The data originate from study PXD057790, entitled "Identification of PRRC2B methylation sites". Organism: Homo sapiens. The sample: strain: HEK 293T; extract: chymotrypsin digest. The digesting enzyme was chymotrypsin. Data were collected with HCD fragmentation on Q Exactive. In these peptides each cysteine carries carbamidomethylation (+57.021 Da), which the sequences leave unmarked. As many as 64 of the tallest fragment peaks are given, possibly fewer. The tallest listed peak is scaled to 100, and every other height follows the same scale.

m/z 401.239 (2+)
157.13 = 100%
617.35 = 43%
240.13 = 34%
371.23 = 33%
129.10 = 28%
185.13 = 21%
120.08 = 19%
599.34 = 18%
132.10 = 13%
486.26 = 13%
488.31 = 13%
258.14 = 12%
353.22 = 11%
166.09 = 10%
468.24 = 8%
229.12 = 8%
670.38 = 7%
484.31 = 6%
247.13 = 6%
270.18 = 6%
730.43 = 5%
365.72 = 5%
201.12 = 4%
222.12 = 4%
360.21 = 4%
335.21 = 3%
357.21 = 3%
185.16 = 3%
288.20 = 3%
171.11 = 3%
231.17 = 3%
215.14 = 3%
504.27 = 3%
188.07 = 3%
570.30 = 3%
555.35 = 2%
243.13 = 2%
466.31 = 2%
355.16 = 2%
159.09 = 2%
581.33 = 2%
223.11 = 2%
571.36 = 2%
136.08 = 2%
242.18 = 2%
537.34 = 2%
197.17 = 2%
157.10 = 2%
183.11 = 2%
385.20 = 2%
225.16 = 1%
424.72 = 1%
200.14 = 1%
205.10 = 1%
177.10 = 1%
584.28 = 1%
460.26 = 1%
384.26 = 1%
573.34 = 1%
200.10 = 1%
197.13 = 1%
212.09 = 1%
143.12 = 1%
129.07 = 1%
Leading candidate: ALEKIDL, probability 99%
Modifications: none
Formula: C36H64N8O12
Backbone bonds with an ion: 6 of 6
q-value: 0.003
From protein: Large ribosomal subunit protein uL3 (RPL3, P39023)
Cleavage: one end was not made by the enzyme
Order taken from the database: none
Assigned peaks: 132.10: y1, 157.13: a2, 185.13: b2, 215.14: LE-CO internal, 229.12: y2-H2O, 240.13: EK-H2O internal, 242.18: KI internal, 243.13: LE internal, 247.13: y2, 258.14: EK internal, 353.22: LEK-H2O internal, 357.21: KID internal, 360.21: y3, 365.72: y6^2, 371.23: LEK internal, 484.31: LEKI internal, 486.26: EKID internal, 488.31: y4, 537.34: b5-H2O, 555.35: b5, 599.34: y5-H2O, 617.35: y5, 670.38: b6, 730.43: y6